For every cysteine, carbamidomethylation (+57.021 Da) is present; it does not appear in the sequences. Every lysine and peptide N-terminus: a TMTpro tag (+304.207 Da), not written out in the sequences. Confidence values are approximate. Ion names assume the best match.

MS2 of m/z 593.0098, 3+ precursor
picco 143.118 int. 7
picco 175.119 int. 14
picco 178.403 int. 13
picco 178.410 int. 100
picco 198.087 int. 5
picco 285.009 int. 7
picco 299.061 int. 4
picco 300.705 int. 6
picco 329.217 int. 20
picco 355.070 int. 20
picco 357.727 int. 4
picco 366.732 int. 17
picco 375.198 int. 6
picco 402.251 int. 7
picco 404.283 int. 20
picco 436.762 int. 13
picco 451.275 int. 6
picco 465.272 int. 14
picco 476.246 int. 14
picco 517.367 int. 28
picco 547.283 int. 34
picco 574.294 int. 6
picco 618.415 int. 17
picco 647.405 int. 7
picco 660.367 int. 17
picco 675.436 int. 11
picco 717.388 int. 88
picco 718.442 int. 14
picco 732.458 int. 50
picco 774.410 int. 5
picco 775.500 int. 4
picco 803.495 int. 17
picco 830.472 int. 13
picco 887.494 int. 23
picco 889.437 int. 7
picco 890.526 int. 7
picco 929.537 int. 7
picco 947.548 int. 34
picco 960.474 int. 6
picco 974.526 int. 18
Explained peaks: 175.12 [y(1)], 375.20 [y(3)], 404.28 [b(1)], 476.25 [y(4)], 517.37 [b(2)], 547.28 [y(5)], 618.42 [b(3)], 660.37 [y(6)], 675.44 [b(4)], 717.39 [y(7)], 732.46 [b(5)], 775.50 [a(6)], 803.50 [b(6)], 830.47 [y(8)], 887.49 [y(9)], 890.53 [b(7)], 929.54 [b(8)-18], 947.55 [b(8)], 974.53 [y(10)]
Candidate: VITGGASGLGLATAER, probability 99%
Error: +0.5 ppm
Bonds covered: 14 of 15
Protein: 3-hydroxyacyl-CoA dehydrogenase type-2 (HSD17B10, Q99714)
Measured neutral mass: 1776.008 Da
Peptide ends: one end was not made by the enzyme

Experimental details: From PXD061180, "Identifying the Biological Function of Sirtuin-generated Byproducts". Species of origin: Homo sapiens. The study asks whether O-acetyl-ADP-ribose, a byproduct of sirtuin deacetylation, and related metabolites bind proteins. HCT116 cell lysates were treated with water or each metabolite, heated over a temperature gradient, and the soluble proteome was quantified in one TMTpro multiplex using a proteome integral solubility (PISA) assay. The runs are basic reversed-phase fractions of that single multiplex. The sample: strain: HCT116; material: cell lysate; extract: soluble fraction after 48-58 °C heat gradient; multiplexed treatments: water control, O-acetyl-ADP-ribose, ADP-ribose, nicotinamide, NAD, AMP (1 mM each). Proteolysis: trypsin. Spectra were recorded on Orbitrap Fusion Lumos using HCD fragmentation.